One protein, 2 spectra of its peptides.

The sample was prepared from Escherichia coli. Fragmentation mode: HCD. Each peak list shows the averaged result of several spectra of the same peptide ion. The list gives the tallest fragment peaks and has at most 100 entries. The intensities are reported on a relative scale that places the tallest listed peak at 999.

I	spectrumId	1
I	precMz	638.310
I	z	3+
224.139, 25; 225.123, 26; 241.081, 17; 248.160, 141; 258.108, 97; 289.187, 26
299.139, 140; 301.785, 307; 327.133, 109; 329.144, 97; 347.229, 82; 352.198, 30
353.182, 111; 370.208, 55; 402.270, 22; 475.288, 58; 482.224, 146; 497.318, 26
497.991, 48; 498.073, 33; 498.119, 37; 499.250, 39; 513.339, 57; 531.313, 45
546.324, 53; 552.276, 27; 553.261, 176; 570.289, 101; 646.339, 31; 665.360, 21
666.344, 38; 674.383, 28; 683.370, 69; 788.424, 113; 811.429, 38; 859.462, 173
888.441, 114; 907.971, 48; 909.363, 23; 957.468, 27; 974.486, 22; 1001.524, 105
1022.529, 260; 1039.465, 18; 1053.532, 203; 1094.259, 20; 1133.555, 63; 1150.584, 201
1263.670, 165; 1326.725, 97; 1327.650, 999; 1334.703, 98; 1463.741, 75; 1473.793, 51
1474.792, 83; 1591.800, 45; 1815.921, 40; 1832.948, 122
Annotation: 248.16 [y(2)] | 347.23 [y(3)] | 475.29 [y(4)] | 546.32 [y(5)] | 674.38 [y(6)] | 788.42 [y(7)] | 859.46 [y(8)] | 370.21 [b(3)] | 499.25 [b(4)] | 570.29 [b(5)] | 683.37 [b(6)] | 811.43 [b(7)] | 224.14 [b(2)-H2O] | 225.12 [b(2)-NH3] | 352.20 [b(3)-H2O] | 353.18 [b(3)-NH3] | 482.22 [b(4)-NH3] | 552.28 [b(5)-H2O] | 553.26 [b(5)-NH3] | 665.36 [b(6)-H2O] | 666.34 [b(6)-NH3] | 329.14 [int(QEA)]
Ranked matches:
  QIQEALQY(+79.97)ANQAQVTK, secure

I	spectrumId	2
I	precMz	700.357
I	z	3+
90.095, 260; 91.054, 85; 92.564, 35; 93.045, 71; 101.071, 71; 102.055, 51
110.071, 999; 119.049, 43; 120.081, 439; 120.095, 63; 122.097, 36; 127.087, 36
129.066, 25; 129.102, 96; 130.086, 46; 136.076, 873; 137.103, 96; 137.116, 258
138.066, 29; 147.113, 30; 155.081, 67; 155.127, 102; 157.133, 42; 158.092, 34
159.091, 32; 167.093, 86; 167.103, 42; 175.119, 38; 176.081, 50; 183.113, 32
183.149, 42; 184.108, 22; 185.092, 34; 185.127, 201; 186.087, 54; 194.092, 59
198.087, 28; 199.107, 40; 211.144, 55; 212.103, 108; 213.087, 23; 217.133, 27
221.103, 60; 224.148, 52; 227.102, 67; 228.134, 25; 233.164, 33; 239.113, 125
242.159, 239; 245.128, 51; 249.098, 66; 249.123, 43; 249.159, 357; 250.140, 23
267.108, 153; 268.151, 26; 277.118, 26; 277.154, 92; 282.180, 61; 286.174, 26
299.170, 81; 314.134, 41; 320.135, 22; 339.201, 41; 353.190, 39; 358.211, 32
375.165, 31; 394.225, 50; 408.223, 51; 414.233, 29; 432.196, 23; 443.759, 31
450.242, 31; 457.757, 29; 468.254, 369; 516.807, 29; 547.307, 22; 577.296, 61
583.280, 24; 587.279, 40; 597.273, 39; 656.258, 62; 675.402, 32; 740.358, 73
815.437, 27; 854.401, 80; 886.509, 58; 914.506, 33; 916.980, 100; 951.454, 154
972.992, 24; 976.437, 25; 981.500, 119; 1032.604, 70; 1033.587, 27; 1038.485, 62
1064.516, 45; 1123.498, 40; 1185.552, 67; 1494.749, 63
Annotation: 185.13 [y(1)] | 286.17 [y(2)] | 414.23 [y(3)] | 577.30 [y(4)] | 740.36 [y(5)] | 854.40 [y(6)] | 951.45 [y(7)] | 1038.49 [y(8)] | 1185.55 [y(9)] | 1494.75 [y(12)] | 916.98 [y(15)^2+] | 981.50 [y(16)^2+] | 267.11 [b(2)] | 815.44 [b(7)] | 408.22 [b(7)^2+] | 914.51 [b(8)] | 457.76 [b(8)^2+] | 199.11 [y(3)-NH3^2+] | 972.99 [y(16)-NH3^2+] | 249.10 [b(2)-H2O] | 320.14 [b(3)-H2O] | 239.11 [a(2)] | 886.51 [a(8)] | 183.15 [int(PL-CO)] | 184.11 [int(PN-CO)] | 185.09 [int(SP)] | 211.14 [int(PL)] | 212.10 [int(PN)] | 339.20 [int(ATR(+10.01))] | 375.17 [int(PNY)] | 101.07 [Q immonium] | 102.06 [E immonium] | 110.07 [H immonium] | 120.08 [F immonium] | 136.08 [Y immonium]
Ranked matches:
  HEATR(+10.01)PLVFSPNYYQTR(+10.01), secure

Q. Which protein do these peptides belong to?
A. Chain length determinant protein (wzzB, P76372).

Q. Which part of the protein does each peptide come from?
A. QIQEALQYANQAQVTK (199-214), HEATRPLVFSPNYYQTR (243-259).

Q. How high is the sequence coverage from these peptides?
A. 10% of the protein: 33 of 326 residues.